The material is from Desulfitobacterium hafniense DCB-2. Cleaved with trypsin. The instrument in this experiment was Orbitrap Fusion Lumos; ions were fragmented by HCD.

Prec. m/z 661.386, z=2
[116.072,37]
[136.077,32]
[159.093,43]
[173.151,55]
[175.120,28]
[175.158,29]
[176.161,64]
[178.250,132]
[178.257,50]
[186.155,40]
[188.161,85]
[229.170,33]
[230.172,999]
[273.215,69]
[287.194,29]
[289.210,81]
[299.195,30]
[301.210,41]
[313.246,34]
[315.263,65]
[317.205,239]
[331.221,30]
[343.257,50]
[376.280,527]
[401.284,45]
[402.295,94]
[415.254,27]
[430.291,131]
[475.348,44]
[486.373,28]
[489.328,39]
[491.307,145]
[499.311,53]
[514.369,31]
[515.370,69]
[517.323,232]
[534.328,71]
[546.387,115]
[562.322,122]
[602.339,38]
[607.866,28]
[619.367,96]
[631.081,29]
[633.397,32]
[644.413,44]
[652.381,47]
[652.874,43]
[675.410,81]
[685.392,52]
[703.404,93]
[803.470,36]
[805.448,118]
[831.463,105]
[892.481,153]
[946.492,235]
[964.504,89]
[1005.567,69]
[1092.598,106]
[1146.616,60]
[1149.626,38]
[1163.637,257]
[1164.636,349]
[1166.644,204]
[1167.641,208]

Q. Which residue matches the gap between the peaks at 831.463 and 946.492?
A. The gap equals 115.029 and corresponds to aspartate (D), which has a residue mass of 115.027.

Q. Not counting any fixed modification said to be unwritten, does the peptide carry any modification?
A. Yes, the peptide has a TMT 6/10/11-plex tag on the N-terminus and a TMT 6/10/11-plex tag on K7.

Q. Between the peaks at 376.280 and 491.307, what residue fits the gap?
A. The spacing of 115.027 matches aspartate (D), whose residue mass is 115.027.

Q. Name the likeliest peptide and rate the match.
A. (tmt)-SLSWQDK(tmt) (0.99)

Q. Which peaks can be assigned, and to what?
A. 159.093 -> imm(W), 230.172 -> cleaved tag, 289.210 -> a1, 317.205 -> b1, 376.280 -> y1, 402.295 -> a2, 430.291 -> b2, 489.328 -> a3, 491.307 -> y2, 499.311 -> b3-18, 517.323 -> b3, 602.339 -> y3-17, 619.367 -> y3, 652.381 -> prec-18^2, 652.874 -> prec-17^2, 675.410 -> a4, 685.392 -> b4-18, 703.404 -> b4, 803.470 -> a5, 805.448 -> y4, 831.463 -> b5, 892.481 -> y5, 946.492 -> b6, 1005.567 -> y6

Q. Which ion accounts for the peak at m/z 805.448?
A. The signal at m/z 805.448 is annotated y4: the last 4 residues (WQDK), charge 1+.

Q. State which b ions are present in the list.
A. b1, b2, b3, b4, b5 and b6.

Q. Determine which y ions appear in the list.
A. y1, y2, y3, y4, y5 and y6.

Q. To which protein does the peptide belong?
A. DNA topoisomerase 3 (topB, B8FZ29), residues 225 to 231.